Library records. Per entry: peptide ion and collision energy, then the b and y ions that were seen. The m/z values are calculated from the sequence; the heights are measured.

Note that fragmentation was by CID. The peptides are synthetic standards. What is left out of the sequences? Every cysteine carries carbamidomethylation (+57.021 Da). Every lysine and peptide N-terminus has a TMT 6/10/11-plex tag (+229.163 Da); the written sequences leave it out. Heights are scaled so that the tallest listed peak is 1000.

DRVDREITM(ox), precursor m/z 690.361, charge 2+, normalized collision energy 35
#1 [345.20,333] b1
#2 [436.25,167] b5++
#3 [500.77,167] b6++
#4 [501.30,167] b2
#5 [509.23,111] y4
#6 [518.27,667] y8++
#7 [557.31,222] b7++
#8 [600.37,167] b3
#9 [607.84,556] b8++
#10 [665.33,778] y5
#11 [715.39,1000] b4
#12 [780.36,56] y6
#13 [879.42,56] y7
#14 [1035.53,167] y8

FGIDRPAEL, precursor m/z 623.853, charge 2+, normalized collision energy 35
#1 [377.24,109] b1
#2 [409.74,283] b5++
#3 [429.23,109] y4
#4 [434.26,87] b2
#5 [435.74,22] y8++
#6 [493.78,109] b7++
#7 [547.34,174] b3
#8 [558.31,587] b8++
#9 [585.34,848] y5
#10 [662.37,1000] b4
#11 [700.36,65] y6
#12 [813.45,43] y7
#13 [818.47,130] b5
#14 [870.47,326] y8

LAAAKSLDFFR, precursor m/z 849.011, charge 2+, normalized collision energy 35
#1 [343.25,110] b1
#2 [414.29,100] b2
#3 [457.32,30] b5++
#4 [469.26,730] y3
#5 [485.33,90] b3
#6 [500.83,20] b6++
#7 [556.37,60] b4
#8 [557.37,30] b7++
#9 [571.33,20] y7++
#10 [584.28,50] y4
#11 [606.85,20] y8++
#12 [614.89,290] b8++
#13 [642.37,40] y9++
#14 [677.89,70] y10++
#15 [688.42,110] b9++
#16 [697.37,30] y5
#17 [761.96,150] b10++
#18 [784.40,130] y6
#19 [913.62,100] b5
#20 [1000.66,40] b6
#21 [1113.74,40] b7
#22 [1141.66,80] y7
#23 [1212.69,100] y8
#24 [1228.77,1000] b8
#25 [1283.73,110] y9
#26 [1354.77,170] y10
#27 [1375.83,40] b9
#28 [1522.90,100] b10

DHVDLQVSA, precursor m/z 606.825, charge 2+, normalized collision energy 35
#1 [276.16,10] y3
#2 [348.68,40] b4++
#3 [404.21,20] y4
#4 [405.22,50] b5++
#5 [469.25,1000] b6++
#6 [482.26,10] b2
#7 [517.30,10] y5
#8 [518.78,950] b7++
#9 [562.30,220] b8++
#10 [581.32,40] b3
#11 [696.35,40] b4
#12 [809.44,90] b5
#13 [937.49,80] b6
#14 [1036.56,10] b7

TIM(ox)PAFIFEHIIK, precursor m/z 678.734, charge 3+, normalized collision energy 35
#1 [370.26,182] y4++
#2 [376.28,364] y1
#3 [489.36,1000] y2
#4 [508.31,45] y6++
#5 [564.85,45] y7++
#6 [591.34,136] b3
#7 [602.44,455] y3
#8 [638.39,45] y8++
#9 [716.88,682] b10++
#10 [722.43,45] y10++
#11 [739.50,273] y4
#12 [759.43,182] b5
#13 [773.42,500] b11++
#14 [829.96,136] b12++
#15 [868.55,91] y5
#16 [906.50,182] b6
#17 [1015.61,91] y6
#18 [1019.58,91] b7
#19 [1295.69,136] b9

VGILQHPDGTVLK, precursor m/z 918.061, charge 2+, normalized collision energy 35
#1 [329.24,50] b1
#2 [376.28,150] y1
#3 [386.26,120] b2
#4 [489.36,130] y2
#5 [499.34,230] b3
#6 [548.32,10] y8++
#7 [588.43,60] y3
#8 [612.43,260] b4
#9 [668.89,20] y10++
#10 [673.89,20] b11++
#11 [689.48,30] y4
#12 [725.43,10] y11++
#13 [730.43,20] b12++
#14 [740.49,560] b5
#15 [746.50,830] y5
#16 [753.95,120] y12++
#17 [861.52,100] y6
#18 [877.55,720] b6
#19 [958.58,1000] y7
#20 [974.60,10] b7
#21 [1089.63,490] b8
#22 [1095.64,270] y8
#23 [1146.65,20] b9
#24 [1223.69,40] y9
#25 [1247.69,20] b10
#26 [1336.78,130] y10
#27 [1346.76,40] b11
#28 [1449.86,20] y11
#29 [1459.85,90] b12
#30 [1506.88,70] y12

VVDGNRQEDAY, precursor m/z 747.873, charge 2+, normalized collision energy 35
#1 [329.24,70] b1
#2 [428.31,50] b2
#3 [435.75,40] b6++
#4 [499.78,30] b7++
#5 [543.33,420] b3
#6 [564.30,80] b8++
#7 [600.36,30] b4
#8 [621.82,1000] b9++
#9 [625.25,10] y5
#10 [657.34,140] b10++
#11 [714.40,30] b5
#12 [781.35,10] y6
#13 [870.50,10] b6
#14 [952.41,410] y8
#15 [1067.44,40] y9
#16 [1166.51,70] y10